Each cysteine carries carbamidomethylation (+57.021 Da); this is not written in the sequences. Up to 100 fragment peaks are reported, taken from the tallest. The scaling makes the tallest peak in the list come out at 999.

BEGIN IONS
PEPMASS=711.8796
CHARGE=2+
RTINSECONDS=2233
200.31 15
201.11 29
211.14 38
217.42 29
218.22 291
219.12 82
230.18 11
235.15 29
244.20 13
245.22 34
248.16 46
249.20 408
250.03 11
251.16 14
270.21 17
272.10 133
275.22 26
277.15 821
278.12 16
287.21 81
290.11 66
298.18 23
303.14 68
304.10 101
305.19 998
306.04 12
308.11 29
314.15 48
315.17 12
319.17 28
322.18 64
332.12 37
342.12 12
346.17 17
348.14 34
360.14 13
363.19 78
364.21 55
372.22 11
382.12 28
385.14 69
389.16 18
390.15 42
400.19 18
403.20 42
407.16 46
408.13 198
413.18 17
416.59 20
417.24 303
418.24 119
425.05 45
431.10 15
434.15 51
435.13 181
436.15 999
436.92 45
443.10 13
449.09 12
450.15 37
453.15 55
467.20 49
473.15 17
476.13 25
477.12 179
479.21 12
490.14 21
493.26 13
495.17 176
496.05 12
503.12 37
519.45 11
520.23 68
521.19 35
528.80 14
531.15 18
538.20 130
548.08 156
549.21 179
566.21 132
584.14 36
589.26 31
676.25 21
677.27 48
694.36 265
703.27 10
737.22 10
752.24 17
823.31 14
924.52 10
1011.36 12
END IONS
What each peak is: 211.14 (b2), 248.16 (y2), 298.18 (b3), 363.19 (y3), 476.13 (y4), 589.26 (y5)
Rank 1: PISNSTAYILDTK
Confidence in the match: 85%
PTMs: none | Mass error: +3.1 ppm | Intensity explained: 3% | Bond coverage: 6 of 12 | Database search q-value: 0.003 | Organism: Bacillus subtilis | Observed mass: 1421.745 Da | Residues the ladder does not order: P1-I2, N4-Y8, T12-K13

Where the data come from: Sample organism: Bacillus subtilis subsp. subtilis NCIB 3610 = ATCC 6051 = DSM 10. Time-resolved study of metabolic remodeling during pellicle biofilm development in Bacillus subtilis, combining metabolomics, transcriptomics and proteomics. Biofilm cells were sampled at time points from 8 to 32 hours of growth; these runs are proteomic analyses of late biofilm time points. The sample: strain: NCIB 3610; material: pellicle biofilm cells; time: 32 h. Proteolysis was carried out with trypsin. MS/MS fragmentation: HCD. Fragment masses are of low resolution, good to about 0.5 m/z.